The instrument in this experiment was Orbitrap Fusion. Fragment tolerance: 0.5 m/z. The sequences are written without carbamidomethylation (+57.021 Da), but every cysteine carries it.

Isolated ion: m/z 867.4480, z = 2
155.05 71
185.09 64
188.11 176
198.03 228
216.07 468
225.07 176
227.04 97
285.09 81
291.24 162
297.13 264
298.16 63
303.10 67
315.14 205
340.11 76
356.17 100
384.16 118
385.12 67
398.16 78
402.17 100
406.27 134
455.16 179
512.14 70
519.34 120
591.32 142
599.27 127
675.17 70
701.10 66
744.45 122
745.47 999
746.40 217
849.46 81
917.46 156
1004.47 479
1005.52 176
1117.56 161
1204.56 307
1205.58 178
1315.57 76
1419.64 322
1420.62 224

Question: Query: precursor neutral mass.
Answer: First m/z − 1.00728, then × 2: 1732.881 Da.

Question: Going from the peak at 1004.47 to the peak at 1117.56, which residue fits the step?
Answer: Observed 113.09, residue mass 113.08, matched to leucine or isoleucine (L/I).

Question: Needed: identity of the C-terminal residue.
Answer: Residue: lysine (K).

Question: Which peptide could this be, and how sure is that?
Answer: NTVSQSISGDPEIDK[Label:13C(6)15N(2)]K[Label:13C(6)15N(2)]
Posterior probability: 0.99

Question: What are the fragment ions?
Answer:
155.05: y1
188.11: a2
198.03: b2-H2O
216.07: b2
291.24: y2
297.13: b3-H2O
315.14: b3
384.16: b4-H2O
402.17: b4
406.27: y3
512.14: b5-H2O
519.34: y4
599.27: b6-H2O
745.47: y6
746.40: y6 M+1
917.46: y8
1004.47: y9
1005.52: y9 M+1
1117.56: y10
1204.56: y11
1205.58: y11 M+1
1315.57: y12-NH3
1419.64: y13
1420.62: y13 M+1

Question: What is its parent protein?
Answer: Eukaryotic translation initiation factor 2A (EIF2A, Q9BY44), residues 521 to 536.